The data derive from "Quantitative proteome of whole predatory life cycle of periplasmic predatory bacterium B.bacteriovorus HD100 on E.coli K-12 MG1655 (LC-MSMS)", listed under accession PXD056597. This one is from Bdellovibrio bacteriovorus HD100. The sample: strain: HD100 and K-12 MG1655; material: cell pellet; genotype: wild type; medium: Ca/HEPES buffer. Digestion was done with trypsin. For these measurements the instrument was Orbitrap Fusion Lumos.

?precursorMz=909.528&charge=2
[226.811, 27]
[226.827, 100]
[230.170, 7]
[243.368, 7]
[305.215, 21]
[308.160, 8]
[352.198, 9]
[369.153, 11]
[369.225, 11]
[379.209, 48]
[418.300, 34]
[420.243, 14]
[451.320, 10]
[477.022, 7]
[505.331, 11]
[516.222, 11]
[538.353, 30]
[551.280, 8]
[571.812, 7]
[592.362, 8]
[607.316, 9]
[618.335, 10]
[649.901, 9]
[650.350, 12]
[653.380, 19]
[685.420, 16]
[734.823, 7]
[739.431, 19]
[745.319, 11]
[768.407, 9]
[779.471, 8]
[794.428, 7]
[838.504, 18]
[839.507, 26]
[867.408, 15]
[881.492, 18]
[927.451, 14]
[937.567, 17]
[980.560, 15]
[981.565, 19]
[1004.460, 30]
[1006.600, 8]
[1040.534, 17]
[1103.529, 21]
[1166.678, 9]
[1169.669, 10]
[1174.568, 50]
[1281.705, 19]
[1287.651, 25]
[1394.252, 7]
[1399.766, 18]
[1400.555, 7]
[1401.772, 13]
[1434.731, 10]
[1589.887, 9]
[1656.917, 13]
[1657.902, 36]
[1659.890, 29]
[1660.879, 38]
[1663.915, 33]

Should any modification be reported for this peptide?
Yes, record a TMTpro tag on the N-terminus and a TMTpro tag on K11.

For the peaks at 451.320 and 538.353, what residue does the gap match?
Measured gap 87.033 versus residue mass 87.032: a match to serine (S).

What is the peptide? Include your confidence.
(tmtpro)-LSSFVVLDDSK(tmtpro) [0.99]

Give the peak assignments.
y1 at 451.320 | y2 at 538.353 | y3 at 653.380 | y4 at 768.407 | y5 at 881.492 | y6 at 980.560 | b1 at 418.300 | b2 at 505.331 | b3 at 592.362 | b4 at 739.431 | b5 at 838.504 | b6 at 937.567 | intact tag at 305.215

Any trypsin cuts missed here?
No site was missed.

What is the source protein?
Cation:proton antiporter (Bd2084, Q6MLC8), residues 679 to 689.

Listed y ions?
y1, y2, y3, y4, y5 and y6.